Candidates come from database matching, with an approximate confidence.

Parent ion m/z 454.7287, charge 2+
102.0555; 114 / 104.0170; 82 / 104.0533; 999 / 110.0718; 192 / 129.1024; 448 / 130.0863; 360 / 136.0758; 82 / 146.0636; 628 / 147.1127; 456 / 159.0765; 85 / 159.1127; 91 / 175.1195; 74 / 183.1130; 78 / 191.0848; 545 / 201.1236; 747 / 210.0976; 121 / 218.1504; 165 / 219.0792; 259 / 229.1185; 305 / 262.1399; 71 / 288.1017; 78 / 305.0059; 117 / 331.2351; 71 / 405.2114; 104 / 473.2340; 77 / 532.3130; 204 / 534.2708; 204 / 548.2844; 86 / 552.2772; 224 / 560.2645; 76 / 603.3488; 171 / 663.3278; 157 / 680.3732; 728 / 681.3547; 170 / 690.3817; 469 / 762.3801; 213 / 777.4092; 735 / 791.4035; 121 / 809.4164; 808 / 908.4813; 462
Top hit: MSSASNIAK
How sure: very high
Alternative assignments: -
Modified residues: none
Calculated mass: 907.4433 Da
Mass error: -0.5 ppm
Matched intensity: 52%
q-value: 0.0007
Source protein: Polyisoprenyl-teichoic acid--peptidoglycan teichoic acid transferase TagV (tagV, P96499)
Position in protein: 246-254
Organism: Bacillus subtilis
Neutral mass: 907.443 Da
Marked peaks: 147.1127 y1 +K; 218.1504 y2 +A; 331.2351 y3 +I; 532.3130 y5 +SN; 603.3488 y6 +A; 690.3817 y7 +S; 777.4092 y8 +S; 219.0792 b2 +MS; 129.1024 y1-H2O; 130.0863 y1-NH3; 201.1236 y2-NH3; 288.1017 b3-H2O; 191.0848 a2; 159.0765 internal SA; 104.0533 immonium M

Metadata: Species of origin: Bacillus subtilis subsp. subtilis str. 168. Conditions of this sample: strain: 168. The proteins were cleaved with trypsin. The instrument used was Q Exactive.